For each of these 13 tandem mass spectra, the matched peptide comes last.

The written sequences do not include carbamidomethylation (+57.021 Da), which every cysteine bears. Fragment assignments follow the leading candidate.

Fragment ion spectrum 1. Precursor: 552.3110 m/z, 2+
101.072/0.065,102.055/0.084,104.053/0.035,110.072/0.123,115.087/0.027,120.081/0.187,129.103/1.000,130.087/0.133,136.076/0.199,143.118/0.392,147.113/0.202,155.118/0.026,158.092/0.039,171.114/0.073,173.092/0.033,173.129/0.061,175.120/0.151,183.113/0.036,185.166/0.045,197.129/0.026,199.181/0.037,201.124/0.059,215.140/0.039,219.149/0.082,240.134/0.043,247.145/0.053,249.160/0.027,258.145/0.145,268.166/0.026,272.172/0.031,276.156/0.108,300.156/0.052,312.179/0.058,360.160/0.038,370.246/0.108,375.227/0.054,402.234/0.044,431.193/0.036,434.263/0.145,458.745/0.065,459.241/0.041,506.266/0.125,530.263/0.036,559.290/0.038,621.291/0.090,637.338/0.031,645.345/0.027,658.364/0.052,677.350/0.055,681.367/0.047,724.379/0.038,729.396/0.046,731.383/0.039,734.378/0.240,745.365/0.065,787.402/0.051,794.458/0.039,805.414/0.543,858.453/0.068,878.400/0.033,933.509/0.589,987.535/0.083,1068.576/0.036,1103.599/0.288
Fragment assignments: y1 (147.11), y2 (276.16), y3 (375.23), y4 (506.27), y5 (621.29), y6 (734.38), y7 (805.41), y8 (933.51), b2 (171.11), b4 (370.25), b7 (729.40), y1-18 (129.10), y1-17 (130.09), y2-18 (258.15), y7-18 (787.40), y8-17^2 (458.75), a2 (143.12), int(ALD) (300.16), int(LDM) (360.16), Imm-E (102.06), Imm-M (104.05)
Ranked matches:
#1 GIKALDMVEK, secure
Mods: none | Calculated monoisotopic mass: 1102.6056 Da | Error: +1.6 ppm | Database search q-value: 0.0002 | Taxon: Trypanosoma brucei

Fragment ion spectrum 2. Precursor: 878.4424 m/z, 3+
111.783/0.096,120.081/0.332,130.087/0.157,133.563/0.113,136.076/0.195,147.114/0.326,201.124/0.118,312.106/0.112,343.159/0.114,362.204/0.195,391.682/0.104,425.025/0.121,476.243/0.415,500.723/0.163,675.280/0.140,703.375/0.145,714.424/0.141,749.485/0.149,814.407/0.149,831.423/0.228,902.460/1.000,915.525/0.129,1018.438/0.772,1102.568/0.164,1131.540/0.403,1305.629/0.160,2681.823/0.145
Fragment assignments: y1 (147.11), y3 (362.20), y4 (476.24), y6 (703.38), y7 (831.42), y8 (902.46), y10 (1102.57), b2 (201.12), b6 (675.28), b9 (1018.44), b10 (1131.54), y1-17 (130.09), y7-17 (814.41)
Ranked matches:
#1 ISQCDALTELVVSDSIAQNINSQK, probable
Mods: only the fixed ones | Calculated monoisotopic mass: 2632.3014 Da | Error: +1.5 ppm | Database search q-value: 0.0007 | Taxon: Trypanosoma brucei

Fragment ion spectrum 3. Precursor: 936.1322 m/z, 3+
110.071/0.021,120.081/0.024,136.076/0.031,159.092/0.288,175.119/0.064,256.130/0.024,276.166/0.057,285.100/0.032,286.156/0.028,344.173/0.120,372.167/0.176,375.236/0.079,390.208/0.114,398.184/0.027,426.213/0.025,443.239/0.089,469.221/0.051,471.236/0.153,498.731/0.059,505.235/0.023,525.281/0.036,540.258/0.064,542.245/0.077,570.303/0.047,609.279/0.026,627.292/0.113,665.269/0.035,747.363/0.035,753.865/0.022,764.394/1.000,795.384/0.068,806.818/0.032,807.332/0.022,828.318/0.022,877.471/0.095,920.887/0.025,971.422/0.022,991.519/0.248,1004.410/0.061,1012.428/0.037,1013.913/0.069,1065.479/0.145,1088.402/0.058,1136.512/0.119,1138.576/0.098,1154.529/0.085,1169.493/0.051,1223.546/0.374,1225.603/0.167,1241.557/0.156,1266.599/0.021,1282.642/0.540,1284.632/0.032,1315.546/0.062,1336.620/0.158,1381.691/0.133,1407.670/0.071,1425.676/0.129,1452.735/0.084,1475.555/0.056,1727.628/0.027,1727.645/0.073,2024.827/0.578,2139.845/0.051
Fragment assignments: y1 (175.12), y2 (276.17), y3 (375.24), y6 (764.39), y7 (877.47), y8 (991.52), y9 (1138.58), y10 (1225.60), y11 (1282.64), y12 (1381.69), y13 (1452.74), b2 (285.10), b3 (398.18), b4 (469.22), b5 (540.26), b6 (627.29), b8 (795.38), b11^2 (498.73), b12^2 (542.25), b13 (1154.53), b14 (1241.56), b16 (1425.68), y6-17 (747.36), b6-18 (609.28), b12-18 (1065.48), b13-18 (1136.51), b14-18 (1223.55), b15-18 (1336.62), b16-18 (1407.67), b17-18^2 (753.87), int(ASP) (256.13), Imm-H (110.07), Imm-F (120.08), Imm-Y (136.08)
Ranked matches:
#1 M(ox)HLAASPASGGSASIAVGSFNIPYEVTR, secure
Mods: oxidation on M1 | Calculated monoisotopic mass: 2805.3756 Da | Error: -0.3 ppm | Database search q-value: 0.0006 | Taxon: Trypanosoma brucei

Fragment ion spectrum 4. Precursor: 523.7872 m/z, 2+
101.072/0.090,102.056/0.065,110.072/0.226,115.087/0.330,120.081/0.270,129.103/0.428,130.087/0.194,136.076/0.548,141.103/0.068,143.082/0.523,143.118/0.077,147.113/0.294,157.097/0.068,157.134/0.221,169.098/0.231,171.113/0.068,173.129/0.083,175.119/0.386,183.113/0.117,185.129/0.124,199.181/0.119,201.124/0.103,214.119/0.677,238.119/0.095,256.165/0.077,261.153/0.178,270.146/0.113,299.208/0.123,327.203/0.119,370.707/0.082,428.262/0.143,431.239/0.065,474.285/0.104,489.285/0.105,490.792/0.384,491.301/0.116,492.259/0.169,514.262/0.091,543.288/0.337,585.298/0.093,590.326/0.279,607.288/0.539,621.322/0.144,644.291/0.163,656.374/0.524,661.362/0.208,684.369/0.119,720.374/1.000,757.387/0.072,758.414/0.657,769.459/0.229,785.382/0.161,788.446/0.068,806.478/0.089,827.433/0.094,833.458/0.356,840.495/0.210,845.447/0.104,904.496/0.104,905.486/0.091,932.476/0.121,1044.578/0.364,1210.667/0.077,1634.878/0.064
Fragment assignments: y1 (175.12), y4 (492.26), y5 (607.29), y6 (720.37), y7 (833.46), y8 (904.50), b2 (143.08), b3 (214.12), b4 (327.20), y4-64 (428.26), y5-64 (543.29), y6-64 (656.37), y7-64 (769.46), y8-64 (840.50), a2 (115.09), a4 (299.21), int(AAL) (256.17)
Ranked matches:
#1 AAALLDM(ox)AVR, secure
Mods: oxidation on M7 | Calculated monoisotopic mass: 1045.5590 Da | Error: +0.8 ppm | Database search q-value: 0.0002 | Taxon: Trypanosoma brucei

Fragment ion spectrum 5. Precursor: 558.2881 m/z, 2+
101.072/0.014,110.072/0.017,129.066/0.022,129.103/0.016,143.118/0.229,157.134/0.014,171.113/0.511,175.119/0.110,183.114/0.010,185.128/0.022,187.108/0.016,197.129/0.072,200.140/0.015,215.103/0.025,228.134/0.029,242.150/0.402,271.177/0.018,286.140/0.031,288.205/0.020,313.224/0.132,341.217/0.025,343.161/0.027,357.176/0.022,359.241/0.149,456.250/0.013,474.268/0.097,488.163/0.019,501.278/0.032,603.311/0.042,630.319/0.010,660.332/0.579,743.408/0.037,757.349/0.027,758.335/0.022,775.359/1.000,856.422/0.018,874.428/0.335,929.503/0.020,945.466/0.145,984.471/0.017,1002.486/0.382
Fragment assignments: y1 (175.12), y2 (288.21), y3 (359.24), y4 (474.27), y5 (603.31), y6 (660.33), y7 (775.36), y8 (874.43), y9 (945.47), y10 (1002.49), b2 (171.11), b3 (242.15), b4 (341.22), b5 (456.25), y2-17 (271.18), y7-17 (758.34), y8-18 (856.42), y10-18 (984.47), a2 (143.12), a4 (313.22), int(GA-28) (101.07), int(GA) (129.07), int(AI-28) (157.13), int(AI) (185.13), int(VD-28) (187.11), int(VD) (215.10), int(GAV) (228.13), int(AVD) (286.14), int(GAVD) (343.16)
Ranked matches:
#1 LGAVDGEDAIR, secure
Mods: none | Calculated monoisotopic mass: 1114.5619 Da | Error: -0.2 ppm | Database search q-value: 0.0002 | Taxon: Trypanosoma brucei

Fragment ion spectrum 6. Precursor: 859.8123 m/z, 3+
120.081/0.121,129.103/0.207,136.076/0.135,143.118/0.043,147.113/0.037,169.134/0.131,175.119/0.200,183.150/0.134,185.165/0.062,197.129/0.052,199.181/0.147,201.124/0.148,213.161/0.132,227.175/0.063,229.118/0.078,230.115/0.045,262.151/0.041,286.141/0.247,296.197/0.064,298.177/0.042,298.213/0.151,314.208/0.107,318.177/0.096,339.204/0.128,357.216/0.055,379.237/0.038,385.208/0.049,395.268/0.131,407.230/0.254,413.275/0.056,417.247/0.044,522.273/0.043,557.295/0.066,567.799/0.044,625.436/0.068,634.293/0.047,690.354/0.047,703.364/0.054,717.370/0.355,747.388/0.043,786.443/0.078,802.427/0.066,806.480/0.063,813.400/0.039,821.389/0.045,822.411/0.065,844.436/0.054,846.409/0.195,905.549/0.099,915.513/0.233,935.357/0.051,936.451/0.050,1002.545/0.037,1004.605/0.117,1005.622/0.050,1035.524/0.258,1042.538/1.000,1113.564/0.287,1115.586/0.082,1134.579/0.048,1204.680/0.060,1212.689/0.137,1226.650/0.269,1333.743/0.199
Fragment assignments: y1 (175.12), y6 (717.37), y7 (846.41), y9 (1042.54), y10 (1113.56), y10^2 (557.30), y11 (1226.65), b2 (213.16), b3 (314.21), b4 (413.28), b6 (625.44), b3-18 (296.20), b4-18 (395.27), b10-18 (1005.62), a2 (185.17), int(PV-28) (169.13), int(PV) (197.13), int(IL-28) (199.18), int(TV) (201.12), int(IL) (227.18), int(LD) (229.12), int(LDG) (286.14)
Ranked matches:
#1 VITVVILDGIDNVIAPVEPCTALR, probable
Mods: only the fixed ones | Calculated monoisotopic mass: 2576.4248 Da | Error: -3.8 ppm | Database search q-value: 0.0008 | Taxon: Trypanosoma brucei

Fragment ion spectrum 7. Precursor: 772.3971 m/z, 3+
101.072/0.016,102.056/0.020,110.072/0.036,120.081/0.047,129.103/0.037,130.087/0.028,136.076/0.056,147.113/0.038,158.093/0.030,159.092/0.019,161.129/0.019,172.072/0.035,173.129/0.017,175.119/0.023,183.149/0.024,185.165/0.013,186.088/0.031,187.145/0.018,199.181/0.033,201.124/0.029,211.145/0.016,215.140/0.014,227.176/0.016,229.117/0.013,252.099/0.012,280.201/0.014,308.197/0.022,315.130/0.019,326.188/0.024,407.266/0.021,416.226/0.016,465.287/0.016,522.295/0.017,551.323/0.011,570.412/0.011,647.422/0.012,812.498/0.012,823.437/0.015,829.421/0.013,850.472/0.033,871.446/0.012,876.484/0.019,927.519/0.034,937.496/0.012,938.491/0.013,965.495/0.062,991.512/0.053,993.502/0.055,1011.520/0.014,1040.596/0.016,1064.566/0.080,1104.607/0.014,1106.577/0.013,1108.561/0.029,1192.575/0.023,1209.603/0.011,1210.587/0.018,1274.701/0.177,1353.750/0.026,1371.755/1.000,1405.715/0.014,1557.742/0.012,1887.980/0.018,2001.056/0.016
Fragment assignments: y1 (147.11), y15 (1887.98), y16 (2001.06), b2 (186.09), b3 (315.13), b13 (1557.74), y1-18 (129.10), y1-17 (130.09), y2-17 (201.12), y14-17^2 (871.45), a2 (158.09), Imm-Q (101.07), Imm-E (102.06), Imm-H (110.07), Imm-W (159.09)
Ranked matches:
#1 NAELEEQLHEVQHQWLLAK, probable
Mods: none | Calculated monoisotopic mass: 2314.1706 Da | Error: -0.5 ppm | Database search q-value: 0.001 | Taxon: Trypanosoma brucei

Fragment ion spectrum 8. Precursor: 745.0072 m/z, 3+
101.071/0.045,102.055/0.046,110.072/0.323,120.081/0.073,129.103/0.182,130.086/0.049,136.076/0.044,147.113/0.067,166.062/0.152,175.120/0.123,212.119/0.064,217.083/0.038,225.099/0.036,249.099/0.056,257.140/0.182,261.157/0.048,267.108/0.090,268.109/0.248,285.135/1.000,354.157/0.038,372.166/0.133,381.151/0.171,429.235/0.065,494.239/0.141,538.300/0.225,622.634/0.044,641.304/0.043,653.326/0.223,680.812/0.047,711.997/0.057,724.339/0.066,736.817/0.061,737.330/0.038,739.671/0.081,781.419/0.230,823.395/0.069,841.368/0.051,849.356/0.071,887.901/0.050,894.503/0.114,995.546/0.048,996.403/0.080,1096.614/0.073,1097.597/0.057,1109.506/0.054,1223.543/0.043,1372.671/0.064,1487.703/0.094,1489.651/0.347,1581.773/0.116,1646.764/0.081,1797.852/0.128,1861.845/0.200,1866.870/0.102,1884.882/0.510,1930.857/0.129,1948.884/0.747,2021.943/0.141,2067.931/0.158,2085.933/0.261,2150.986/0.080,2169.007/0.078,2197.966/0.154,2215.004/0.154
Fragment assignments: y1 (175.12), y4 (538.30), y5 (653.33), y6 (781.42), y7 (894.50), y8 (995.55), y9 (1096.61), y11 (1372.67), y14^2 (823.40), y15^2 (887.90), y16 (1861.85), y17 (1948.88), y18 (2085.93), b2 (285.14), b3 (372.17), y14-64 (1581.77), y16-64 (1797.85), y17-64 (1884.88), y17-18 (1930.86), y18-64 (2021.94), y18-18 (2067.93), b3-18 (354.16), a2 (257.14), int(SE) (217.08), int(HS) (225.10), Imm-E (102.06), Imm-H (110.07), Imm-F (120.08), Imm-Y (136.08)
Ranked matches:
#1 FHSSESGEEM(ox)TTLKDYVTR, secure
Mods: oxidation on M10 | Calculated monoisotopic mass: 2232.0005 Da | Error: -0.3 ppm | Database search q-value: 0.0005 | Taxon: Trypanosoma brucei

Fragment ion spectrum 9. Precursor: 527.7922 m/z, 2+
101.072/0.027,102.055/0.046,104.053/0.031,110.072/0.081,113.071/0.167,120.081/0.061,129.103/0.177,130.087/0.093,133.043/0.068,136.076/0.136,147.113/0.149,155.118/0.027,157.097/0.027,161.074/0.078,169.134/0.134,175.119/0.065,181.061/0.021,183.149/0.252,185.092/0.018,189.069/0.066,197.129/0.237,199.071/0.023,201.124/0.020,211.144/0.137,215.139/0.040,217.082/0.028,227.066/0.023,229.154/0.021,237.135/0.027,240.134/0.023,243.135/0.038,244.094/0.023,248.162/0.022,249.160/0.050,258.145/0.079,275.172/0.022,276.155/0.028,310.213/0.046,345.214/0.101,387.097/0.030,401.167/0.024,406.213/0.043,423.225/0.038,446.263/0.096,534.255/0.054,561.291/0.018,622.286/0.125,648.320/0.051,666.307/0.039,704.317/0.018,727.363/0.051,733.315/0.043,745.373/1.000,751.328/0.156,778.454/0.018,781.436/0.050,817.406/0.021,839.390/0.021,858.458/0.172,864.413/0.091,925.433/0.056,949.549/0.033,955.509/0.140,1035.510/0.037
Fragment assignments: y1 (147.11), y2 (248.16), y3 (345.21), y4 (446.26), y5 (561.29), y6 (648.32), y7 (745.37), y8 (858.46), y9 (955.51), b2 (197.13), b3 (310.21), y1-18 (129.10), y1-17 (130.09), y7-18 (727.36), a2 (169.13), int(PS-28) (157.10), int(PL-28) (183.15), int(PS) (185.09), int(DT-18) (199.07), int(PL) (211.14), int(DT) (217.08), int(PSDT) (401.17)
Ranked matches:
#1 VPLPSDTPTK, secure
Mods: none | Calculated monoisotopic mass: 1053.5706 Da | Error: -0.7 ppm | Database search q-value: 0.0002 | Taxon: Trypanosoma brucei

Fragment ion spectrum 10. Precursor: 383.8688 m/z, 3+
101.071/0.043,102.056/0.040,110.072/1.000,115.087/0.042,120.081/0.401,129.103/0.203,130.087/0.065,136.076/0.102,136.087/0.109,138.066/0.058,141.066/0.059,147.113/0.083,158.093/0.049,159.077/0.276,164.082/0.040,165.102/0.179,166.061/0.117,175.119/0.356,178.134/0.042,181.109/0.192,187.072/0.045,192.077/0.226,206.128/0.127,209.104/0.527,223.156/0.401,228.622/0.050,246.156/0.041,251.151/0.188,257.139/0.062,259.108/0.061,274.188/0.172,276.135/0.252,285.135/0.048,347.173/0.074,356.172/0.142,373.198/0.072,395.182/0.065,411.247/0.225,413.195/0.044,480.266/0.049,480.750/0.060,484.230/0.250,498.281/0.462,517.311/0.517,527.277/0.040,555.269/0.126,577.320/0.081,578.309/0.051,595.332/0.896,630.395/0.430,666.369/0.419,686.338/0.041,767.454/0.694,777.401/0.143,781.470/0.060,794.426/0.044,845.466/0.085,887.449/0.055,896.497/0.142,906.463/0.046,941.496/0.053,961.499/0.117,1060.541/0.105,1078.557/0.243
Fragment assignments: y1 (175.12), y2 (274.19), y3 (411.25), y3^2 (206.13), y4 (498.28), y5 (595.33), y6 (666.37), y7 (794.43), y8 (941.50), y9 (1078.56), b2 (209.10), b3 (356.17), b4 (484.23), b5 (555.27), y1-17 (158.09), y4-18 (480.27), y5-18 (577.32), y5-17 (578.31), y7-17 (777.40), y9-18 (1060.54), a2 (181.11), a5 (527.28), int(HF-28) (257.14), int(FQ) (276.14), int(HF) (285.14), int(FQA) (347.17), int(HFQ) (413.20), Imm-Q (101.07), Imm-H (110.07), Imm-F (120.08)
Ranked matches:
#1 AHFQAPSHVR, secure
Mods: none | Calculated monoisotopic mass: 1148.5839 Da | Error: +0.6 ppm | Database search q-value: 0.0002

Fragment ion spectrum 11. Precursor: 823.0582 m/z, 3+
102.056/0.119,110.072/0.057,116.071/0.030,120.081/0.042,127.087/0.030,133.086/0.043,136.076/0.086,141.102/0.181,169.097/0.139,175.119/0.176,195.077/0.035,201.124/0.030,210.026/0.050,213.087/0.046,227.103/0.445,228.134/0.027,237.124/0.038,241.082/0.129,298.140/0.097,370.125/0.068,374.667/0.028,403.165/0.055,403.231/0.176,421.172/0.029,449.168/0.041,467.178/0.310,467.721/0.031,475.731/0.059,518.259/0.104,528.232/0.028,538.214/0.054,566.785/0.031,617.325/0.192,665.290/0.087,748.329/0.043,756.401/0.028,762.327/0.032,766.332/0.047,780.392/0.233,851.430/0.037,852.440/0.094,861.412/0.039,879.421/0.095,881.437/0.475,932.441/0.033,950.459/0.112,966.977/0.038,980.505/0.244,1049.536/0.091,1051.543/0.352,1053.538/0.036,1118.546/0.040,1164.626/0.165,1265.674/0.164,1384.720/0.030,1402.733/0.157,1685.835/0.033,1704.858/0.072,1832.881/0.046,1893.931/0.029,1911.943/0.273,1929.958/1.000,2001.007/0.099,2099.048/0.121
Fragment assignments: y1 (175.12), y3 (403.23), y4 (518.26), y5 (617.33), y6 (780.39), y7 (881.44), y8 (980.51), y9 (1051.54), y10 (1164.63), y11 (1265.67), y12 (1402.73), y15^2 (852.44), y17 (1929.96), y18 (2001.01), y19^2 (1049.54), b2 (241.08), b3 (370.13), b4 (467.18), b5 (538.21), y12-18 (1384.72), y17-18 (1911.94), b4-18 (449.17), a2 (213.09), int(PA-28) (141.10), int(PA) (169.10), int(VT) (201.12), int(EP) (227.10), int(EPA) (298.14), int(PEATE) (528.23), int(PEATEH) (665.29), Imm-E (102.06), Imm-H (110.07), Imm-Y (136.08)
Ranked matches:
#1 (pyro)-QEEPAPEATEHTLAVTYVDLDR, secure
Mods: cyclisation to pyroglutamate on the N-terminus | Calculated monoisotopic mass: 2466.1551 Da | Error: -0.9 ppm | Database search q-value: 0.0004 | Taxon: Trypanosoma brucei

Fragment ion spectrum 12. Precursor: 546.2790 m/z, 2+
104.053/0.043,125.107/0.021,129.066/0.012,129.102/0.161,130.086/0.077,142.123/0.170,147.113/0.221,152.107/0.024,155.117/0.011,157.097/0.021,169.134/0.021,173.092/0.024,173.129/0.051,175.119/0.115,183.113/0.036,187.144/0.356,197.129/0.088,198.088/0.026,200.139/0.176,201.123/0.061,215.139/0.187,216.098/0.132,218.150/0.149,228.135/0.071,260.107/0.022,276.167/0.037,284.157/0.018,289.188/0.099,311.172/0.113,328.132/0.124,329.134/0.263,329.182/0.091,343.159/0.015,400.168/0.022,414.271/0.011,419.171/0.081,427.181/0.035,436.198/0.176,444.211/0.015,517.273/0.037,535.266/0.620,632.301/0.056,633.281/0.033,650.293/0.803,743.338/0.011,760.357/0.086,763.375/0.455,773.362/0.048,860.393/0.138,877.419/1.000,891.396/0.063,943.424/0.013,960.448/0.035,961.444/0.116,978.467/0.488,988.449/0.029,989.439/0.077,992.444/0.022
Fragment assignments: y1 (175.12), y2 (276.17), y3 (436.20), y4 (535.27), y5 (650.29), y6 (763.38), y7 (877.42), y8 (978.47), b2 (215.14), b3 (329.18), y3-17 (419.17), y7-17 (860.39), y8-18 (960.45), y8-17 (961.44), b2-18 (197.13), b3-18 (311.17), a2 (187.14), int(TN-18) (198.09), int(NL-28) (200.14), int(TN) (216.10), int(NL) (228.14), int(VC) (260.11), int(NLD) (343.16), int(TNLD) (444.21)
Ranked matches:
#1 ITNLDVCTR, secure
Mods: only the fixed ones | Calculated monoisotopic mass: 1090.5441 Da | Error: -0.6 ppm | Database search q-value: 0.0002 | Taxon: Trypanosoma brucei

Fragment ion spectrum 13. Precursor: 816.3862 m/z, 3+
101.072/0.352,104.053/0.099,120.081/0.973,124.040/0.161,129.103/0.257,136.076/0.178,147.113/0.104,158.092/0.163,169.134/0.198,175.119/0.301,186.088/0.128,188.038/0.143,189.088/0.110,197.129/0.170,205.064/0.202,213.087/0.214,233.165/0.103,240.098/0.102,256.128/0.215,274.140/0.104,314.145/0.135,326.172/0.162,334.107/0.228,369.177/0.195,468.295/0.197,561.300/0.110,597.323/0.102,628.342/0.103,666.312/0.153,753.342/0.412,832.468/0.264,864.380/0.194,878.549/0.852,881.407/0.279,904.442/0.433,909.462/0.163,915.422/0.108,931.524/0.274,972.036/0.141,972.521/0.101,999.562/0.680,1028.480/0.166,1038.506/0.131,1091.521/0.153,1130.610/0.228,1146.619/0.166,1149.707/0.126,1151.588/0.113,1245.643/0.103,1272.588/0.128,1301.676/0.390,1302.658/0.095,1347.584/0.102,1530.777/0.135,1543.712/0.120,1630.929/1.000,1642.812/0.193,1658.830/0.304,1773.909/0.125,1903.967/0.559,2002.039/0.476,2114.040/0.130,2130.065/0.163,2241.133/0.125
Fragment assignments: y1 (147.11), y6 (666.31), y7 (753.34), y8 (881.41), y9 (1028.48), y12 (1347.58), y14 (1543.71), b8 (904.44), b12 (1272.59), y1-18 (129.10), y8-17 (864.38), int(PVGD) (369.18), Imm-Q (101.07), Imm-M (104.05), Imm-F (120.08)
Ranked matches:
#1 AKEELEGFPVGDFFQSSMETAK, probable
Mods: none | Calculated monoisotopic mass: 2446.1362 Da | Error: +0.2 ppm | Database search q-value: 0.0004 | Taxon: Trypanosoma brucei

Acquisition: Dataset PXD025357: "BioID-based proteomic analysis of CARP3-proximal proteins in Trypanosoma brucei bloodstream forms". Sample origin: Trypanosoma brucei. The proteins were cleaved with trypsin. The data come from Q Exactive. The peak lists were processed by MaxQuant, which moves fragments of known charge to their 1+ m/z.